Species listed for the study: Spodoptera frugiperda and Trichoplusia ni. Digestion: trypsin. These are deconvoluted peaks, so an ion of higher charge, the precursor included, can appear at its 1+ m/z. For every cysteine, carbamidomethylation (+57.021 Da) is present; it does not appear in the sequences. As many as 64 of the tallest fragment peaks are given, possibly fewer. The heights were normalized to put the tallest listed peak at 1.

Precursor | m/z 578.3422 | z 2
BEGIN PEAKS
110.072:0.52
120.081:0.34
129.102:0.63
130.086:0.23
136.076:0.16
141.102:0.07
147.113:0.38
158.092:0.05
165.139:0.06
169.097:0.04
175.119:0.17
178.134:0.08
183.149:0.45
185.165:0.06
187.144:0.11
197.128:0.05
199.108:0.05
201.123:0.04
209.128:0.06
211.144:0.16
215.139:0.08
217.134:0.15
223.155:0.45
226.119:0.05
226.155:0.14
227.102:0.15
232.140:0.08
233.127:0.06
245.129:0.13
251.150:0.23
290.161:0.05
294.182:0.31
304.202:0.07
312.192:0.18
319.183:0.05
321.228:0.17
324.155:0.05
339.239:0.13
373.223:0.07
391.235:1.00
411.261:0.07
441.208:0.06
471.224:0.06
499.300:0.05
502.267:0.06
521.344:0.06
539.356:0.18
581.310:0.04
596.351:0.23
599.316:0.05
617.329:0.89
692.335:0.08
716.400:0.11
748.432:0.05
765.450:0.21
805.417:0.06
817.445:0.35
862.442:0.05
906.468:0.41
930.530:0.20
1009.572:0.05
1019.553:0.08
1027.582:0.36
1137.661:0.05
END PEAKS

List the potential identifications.
KPITVPEPFK
Est. probability: 99%

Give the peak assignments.
120.081 F immonium; 129.102 y1-H2O+; 130.086 y1-NH3+; 147.113 y1+; 183.149 internal-PI-CO; 187.144 internal-IT-CO; 197.128 internal-VP; 199.108 internal-PE-CO; 201.123 internal-TV; 209.128 b2-NH3+; 211.144 internal-PI; 215.139 internal-IT; 217.134 internal-PF-CO; 226.155 b2+; 227.102 internal-PE; 245.129 internal-PF; 294.182 y2+; 312.192 internal-PIT; 321.228 b3-H2O+; 324.155 internal-PEP; 339.239 b3+; 373.223 y3-H2O+; 391.235 y3+; 411.261 internal-PITV; 471.224 internal-PEPF; 502.267 y4-H2O+; 521.344 b5-H2O+; 539.356 b5+; 599.316 y5-H2O+; 617.329 y5+; 716.400 y6+; 765.450 b7+; 817.445 y7+; 930.530 y8+; 1009.572 b9+; 1027.582 y9+

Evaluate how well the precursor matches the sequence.
Calculation gives m/z 578.3422, hence an error of -0.1 ppm.